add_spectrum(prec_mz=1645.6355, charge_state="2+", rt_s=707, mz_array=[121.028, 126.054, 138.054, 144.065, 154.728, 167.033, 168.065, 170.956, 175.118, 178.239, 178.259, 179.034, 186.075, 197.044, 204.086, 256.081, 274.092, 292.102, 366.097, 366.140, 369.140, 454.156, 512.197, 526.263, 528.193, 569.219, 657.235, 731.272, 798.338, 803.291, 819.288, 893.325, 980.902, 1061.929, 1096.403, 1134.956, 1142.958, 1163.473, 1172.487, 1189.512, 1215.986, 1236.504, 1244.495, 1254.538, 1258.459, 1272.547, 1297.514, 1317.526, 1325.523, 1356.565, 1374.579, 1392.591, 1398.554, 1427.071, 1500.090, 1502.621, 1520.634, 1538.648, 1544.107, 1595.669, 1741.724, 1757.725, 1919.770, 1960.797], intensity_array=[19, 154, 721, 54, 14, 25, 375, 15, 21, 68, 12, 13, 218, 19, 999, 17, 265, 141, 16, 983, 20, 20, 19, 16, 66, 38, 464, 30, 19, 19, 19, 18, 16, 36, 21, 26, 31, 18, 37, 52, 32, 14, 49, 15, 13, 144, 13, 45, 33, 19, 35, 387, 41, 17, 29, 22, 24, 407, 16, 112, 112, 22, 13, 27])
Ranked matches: {"EEQYN[Glycan:HexNAc5Hex4Fuc1NeuAc1]STYR": 0.90}
PTMs: an N-glycan of composition HexNAc5Hex4Fuc1NeuAc1 on N5
Mass error: -3.0 ppm
Intensity explained: 81%
Cleavages seen: 2 of 8
Order not shown by the fragments: E1-N5, S6-Y8
Labelled peaks: 175.118 [y1], 526.263 [y4], 369.140 [b3-H2O], 138.054 [HexNAc fragment], 144.065 [HexNAc fragment], 168.065 [HexNAc-2H2O], 186.075 [HexNAc-H2O], 204.086 [HexNAc], 274.092 [NeuAc-H2O], 292.102 [NeuAc], 366.140 [HexHexNAc], 512.197 [HexHexNAcFuc], 528.193 [Hex2HexNAc], 657.235 [HexHexNAcNeuAc], 798.338 [Y2++], 1189.512 [Y0], 1392.591 [Y1], 1538.648 [Y1+Fuc], 1595.669 [Y2], 1741.724 [Y2+Fuc], 1757.725 [Y3], 1919.770 [Y4]

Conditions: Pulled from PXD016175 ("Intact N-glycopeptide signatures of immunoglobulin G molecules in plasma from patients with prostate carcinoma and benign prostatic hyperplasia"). Sample conditions: organism: Homo sapiens; material: blood plasma, purified IgG; clinical group: benign prostatic hyperplasia; extract: HILIC N-glycopeptide enrichment. Digestion protease: trypsin. Which instrument and fragmentation? Orbitrap Fusion Lumos and HCD.